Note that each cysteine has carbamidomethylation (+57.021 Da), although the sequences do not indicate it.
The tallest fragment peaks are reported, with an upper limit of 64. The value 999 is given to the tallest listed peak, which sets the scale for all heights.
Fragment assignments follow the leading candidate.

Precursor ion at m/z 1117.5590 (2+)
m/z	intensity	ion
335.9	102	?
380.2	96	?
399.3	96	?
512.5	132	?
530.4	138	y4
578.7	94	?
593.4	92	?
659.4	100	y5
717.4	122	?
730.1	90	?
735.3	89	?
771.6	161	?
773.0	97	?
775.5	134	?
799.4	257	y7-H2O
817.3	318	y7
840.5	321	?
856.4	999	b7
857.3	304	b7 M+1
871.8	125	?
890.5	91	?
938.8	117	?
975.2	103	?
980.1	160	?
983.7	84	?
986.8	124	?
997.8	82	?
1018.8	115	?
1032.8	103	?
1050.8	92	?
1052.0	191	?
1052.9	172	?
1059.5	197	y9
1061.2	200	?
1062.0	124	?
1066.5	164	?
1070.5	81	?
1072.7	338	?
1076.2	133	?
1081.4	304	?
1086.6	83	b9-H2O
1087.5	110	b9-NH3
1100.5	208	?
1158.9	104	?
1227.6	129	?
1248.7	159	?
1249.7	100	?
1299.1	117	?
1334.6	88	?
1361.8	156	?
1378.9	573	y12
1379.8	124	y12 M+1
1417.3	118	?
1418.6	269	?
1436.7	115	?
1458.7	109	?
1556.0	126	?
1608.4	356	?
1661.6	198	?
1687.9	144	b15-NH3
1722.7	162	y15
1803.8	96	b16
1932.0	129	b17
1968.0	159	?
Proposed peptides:
1) NQLRDNDFTALESAEVQQR (very strong, 99%)
Modifications: none | Precursor error: +13.9 ppm | Intensity explained: 35% | Bond coverage: 8 of 18 | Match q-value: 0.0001 | Residues the ladder does not order: N1-R4, D5-D7, F8-A10, L11-E12, S13-A14, Q18-R19

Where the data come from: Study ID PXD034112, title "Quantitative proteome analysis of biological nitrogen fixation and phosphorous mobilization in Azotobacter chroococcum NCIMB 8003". The sample: organism: Azotobacter chroococcum; strain: NCIMB 8003; material: cells. Protease used: trypsin. Instrument used: Orbitrap Fusion. Fragmentation used: CID. Fragment m/z values are accurate only to about 0.5.